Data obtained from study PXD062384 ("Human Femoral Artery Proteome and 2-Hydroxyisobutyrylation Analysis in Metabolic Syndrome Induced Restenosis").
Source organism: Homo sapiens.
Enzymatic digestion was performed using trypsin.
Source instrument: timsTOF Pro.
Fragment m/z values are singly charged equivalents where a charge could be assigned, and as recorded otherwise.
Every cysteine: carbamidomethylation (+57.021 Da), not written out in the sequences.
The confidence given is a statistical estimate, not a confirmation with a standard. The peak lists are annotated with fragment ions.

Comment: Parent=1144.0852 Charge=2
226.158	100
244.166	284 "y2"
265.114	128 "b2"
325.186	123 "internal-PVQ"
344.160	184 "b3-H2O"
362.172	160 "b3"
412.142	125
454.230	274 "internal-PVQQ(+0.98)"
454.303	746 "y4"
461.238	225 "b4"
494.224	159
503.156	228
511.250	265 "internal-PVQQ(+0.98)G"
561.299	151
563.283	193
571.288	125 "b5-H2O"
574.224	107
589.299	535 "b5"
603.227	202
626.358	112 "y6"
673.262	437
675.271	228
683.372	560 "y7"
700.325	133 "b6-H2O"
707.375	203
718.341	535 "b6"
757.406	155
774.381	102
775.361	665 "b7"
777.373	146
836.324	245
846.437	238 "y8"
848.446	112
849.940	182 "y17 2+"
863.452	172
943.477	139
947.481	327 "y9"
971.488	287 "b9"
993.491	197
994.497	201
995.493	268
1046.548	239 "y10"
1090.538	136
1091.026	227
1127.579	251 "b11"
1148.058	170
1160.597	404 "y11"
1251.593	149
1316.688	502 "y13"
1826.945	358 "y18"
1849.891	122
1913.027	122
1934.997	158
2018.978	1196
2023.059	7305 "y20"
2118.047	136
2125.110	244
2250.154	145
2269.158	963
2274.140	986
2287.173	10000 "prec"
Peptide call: YTPVQQ(+0.98)GPVGVNVTYGGDPIPK 98%
Mods: deamidation on Q6 | Formula: C104H159N25O33 | Calculated mass: 2286.1532 Da | Share of listed intensity explained: 74% | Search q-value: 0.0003 | Protein match: Filamin-A (FLNA, P21333) | Position in protein: 937-958 | Protein's organism: Homo sapiens | Observed mass: 2286.156 Da